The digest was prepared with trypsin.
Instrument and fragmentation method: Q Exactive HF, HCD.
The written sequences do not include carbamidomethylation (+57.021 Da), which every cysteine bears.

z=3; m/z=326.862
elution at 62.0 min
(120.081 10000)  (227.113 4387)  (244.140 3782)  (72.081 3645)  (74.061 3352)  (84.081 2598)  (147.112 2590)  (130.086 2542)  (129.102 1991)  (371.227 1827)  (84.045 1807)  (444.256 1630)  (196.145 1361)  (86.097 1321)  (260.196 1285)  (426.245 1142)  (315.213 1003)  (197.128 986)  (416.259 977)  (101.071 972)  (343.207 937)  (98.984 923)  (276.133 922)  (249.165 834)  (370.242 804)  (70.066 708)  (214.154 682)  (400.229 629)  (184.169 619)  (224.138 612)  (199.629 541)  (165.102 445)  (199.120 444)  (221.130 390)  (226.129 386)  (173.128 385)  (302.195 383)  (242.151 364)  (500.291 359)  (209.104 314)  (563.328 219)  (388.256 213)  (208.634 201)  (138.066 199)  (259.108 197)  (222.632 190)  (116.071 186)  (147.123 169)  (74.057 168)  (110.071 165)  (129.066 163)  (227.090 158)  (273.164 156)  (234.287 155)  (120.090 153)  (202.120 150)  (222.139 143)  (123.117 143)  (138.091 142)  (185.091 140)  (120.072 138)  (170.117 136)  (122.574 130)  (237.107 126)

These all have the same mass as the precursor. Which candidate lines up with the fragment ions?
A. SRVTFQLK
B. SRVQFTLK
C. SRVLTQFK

A, that is, SRVTFQLK. Matched fragment ions of the b and y series: 9 for A, 6 for B and 5 for C.

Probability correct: 0.99
Labelled peaks:
* 147.11 = y1
* 74.06 = y1^2
* 260.20 = y2
* 388.26 = y3
* 244.14 = b2
* 122.57 = b2^2
* 343.21 = b3
* 444.26 = b4
* 222.63 = b4^2
* 129.10 = y1-H2O
* 130.09 = y1-NH3
* 370.24 = y3-H2O
* 371.23 = y3-NH3
* 226.13 = b2-H2O
* 227.11 = b2-NH3
* 426.25 = b4-H2O
* 315.21 = a3
* 416.26 = a4
* 214.15 = int. QL-CO
* 242.15 = int. QL
* 276.13 = int. FQ
* 72.08 = imm. V
* 84.05 = imm. Q-NH3
* 84.08 = imm. K-NH3
* 86.10 = imm. L/I
* 101.07 = imm. Q
* 120.08 = imm. F